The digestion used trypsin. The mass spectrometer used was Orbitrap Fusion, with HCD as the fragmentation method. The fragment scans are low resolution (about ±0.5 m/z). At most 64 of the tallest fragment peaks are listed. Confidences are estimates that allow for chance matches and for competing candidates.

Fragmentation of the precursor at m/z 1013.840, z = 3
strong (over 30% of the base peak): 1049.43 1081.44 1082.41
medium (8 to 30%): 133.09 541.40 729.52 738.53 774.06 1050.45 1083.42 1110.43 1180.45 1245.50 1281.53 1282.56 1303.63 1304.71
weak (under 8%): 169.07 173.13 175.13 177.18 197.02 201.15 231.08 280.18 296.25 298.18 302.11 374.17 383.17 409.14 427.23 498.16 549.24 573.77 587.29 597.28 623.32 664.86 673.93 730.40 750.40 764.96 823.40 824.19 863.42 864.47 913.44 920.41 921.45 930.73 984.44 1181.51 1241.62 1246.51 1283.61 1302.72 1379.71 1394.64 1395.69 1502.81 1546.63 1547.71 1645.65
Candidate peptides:
* K[Acetyl]TAEDYLGEPVTEAVITVPAYFNDAQR 65%
* [Acetyl]-KTAEDYLGEPVTEAVITVPAYFNDAQR 15%
The site of the modification is ambiguous.
Neutral mass: 3038.498 Da
Labelled peaks under the best match: 175.13 is y1+; 302.11 is y5++; 374.17 is y3+; 541.40 is y9++; 573.77 is b10++; 587.29 is b5+; 623.32 is b11++; 673.93 is b12++; 729.52 is b13-H2O++; 738.53 is b13++ or y13-H2O++; 764.96 is b14-H2O++; 774.06 is b14++ or y14-H2O++; 823.40 is b15++; 863.42 is b7+; 864.47 is b7+ iso1; 913.44 is y7+; 920.41 is b8+; 921.45 is b17-H2O++; 984.44 is y8+; 1049.43 is b9+; 1050.45 is b9+ iso1; 1081.44 is y9+; 1082.41 is y9+ iso1; 1180.45 is y10+; 1181.51 is y10+ iso1; 1245.50 is b11+; 1246.51 is b11+ iso1; 1281.53 is y11+; 1282.56 is y11+ iso1; 1394.64 is y12+; 1395.69 is y12+ iso1; 1546.63 is b14+; 1645.65 is b15+